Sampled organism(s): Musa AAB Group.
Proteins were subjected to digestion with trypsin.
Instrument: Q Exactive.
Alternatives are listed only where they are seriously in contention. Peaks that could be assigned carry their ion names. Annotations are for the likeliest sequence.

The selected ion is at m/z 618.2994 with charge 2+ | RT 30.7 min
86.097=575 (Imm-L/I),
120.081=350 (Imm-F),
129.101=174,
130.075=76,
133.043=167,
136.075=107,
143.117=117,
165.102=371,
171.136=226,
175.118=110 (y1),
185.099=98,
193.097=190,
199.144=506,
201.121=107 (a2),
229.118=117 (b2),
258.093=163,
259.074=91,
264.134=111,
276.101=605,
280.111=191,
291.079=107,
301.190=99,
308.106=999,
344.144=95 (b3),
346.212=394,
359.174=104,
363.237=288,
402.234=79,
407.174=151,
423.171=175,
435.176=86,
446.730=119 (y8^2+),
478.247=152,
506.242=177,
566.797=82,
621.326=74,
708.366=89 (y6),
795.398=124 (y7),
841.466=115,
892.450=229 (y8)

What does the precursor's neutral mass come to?
Using (m/z − 1.00728) × 2, the mass is 1234.584 Da.

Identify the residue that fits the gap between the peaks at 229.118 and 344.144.
Spacing 115.026 -> aspartate (D), residue mass 115.027.

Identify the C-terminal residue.
Arginine, i.e. R.

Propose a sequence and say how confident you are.
LDDPSSAVFER (99%)

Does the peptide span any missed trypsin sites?
None present.

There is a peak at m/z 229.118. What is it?
That's b2 at m/z 229.118, in other words the first 2 residues (LD), charge 1+.

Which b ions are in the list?
b2 and b3.

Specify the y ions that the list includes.
y1, y6, y7 and y8.